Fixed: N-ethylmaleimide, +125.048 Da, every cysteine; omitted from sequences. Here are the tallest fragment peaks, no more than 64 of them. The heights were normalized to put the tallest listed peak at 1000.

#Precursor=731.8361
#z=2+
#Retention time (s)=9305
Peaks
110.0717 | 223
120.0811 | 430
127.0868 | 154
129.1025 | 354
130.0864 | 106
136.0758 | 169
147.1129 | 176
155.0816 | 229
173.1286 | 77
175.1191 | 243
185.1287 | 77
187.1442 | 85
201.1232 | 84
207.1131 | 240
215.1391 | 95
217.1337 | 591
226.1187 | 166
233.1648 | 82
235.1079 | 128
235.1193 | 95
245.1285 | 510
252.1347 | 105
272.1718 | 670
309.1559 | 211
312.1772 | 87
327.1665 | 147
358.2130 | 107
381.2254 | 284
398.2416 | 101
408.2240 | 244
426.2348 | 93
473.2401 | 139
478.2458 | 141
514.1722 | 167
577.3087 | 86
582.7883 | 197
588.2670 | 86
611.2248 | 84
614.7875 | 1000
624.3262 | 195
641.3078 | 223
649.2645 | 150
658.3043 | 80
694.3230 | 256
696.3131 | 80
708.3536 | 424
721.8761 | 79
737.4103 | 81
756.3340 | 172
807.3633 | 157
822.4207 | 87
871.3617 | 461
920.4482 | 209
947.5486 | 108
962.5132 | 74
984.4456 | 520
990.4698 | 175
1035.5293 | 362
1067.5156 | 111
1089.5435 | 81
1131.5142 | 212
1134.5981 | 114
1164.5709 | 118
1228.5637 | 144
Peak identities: 120.0811 immonium F, 136.0758 immonium Y, 175.1191 y1, 207.1131 a2, 235.1079 b2, 358.2130 PFL internal, 473.2401 PFLD internal, 478.2458 y4, 577.3087 y5-CH4SO, 582.7883 y10-CH4SO(2+), 588.2670 PFLDD internal, 614.7875 y10(2+), 641.3078 y5, 658.3043 y11(2+), 756.3340 y6, 807.3633 y7-CH4SO, 871.3617 y7, 920.4482 y8-CH4SO, 984.4456 y8, 1067.5156 y9-CH4SO, 1131.5142 y9, 1164.5709 y10-CH4SO, 1228.5637 y10
Matches: {"FSPFLDDYGVM[Oxidation]R": "99%"}
Precursor error: -1.5 ppm; Intensity explained: 42%; Bonds covered: 9 of 11; Residues whose order the peaks leave open: G9-M11
Likely interfering peptide: CGNNPLIGWPHK/2 at m/z 730.86, with 147.1129 y1, 381.2254 y3, 514.1722 b4, 611.2248 b5, 624.3262 y5, 737.4103 y6, 947.5486 y8

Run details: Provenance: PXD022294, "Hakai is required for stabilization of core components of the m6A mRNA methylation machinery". The sample analysed here came from Drosophila melanogaster. Protease used: trypsin. Spectra from Q Exactive Plus, fragmentation method HCD.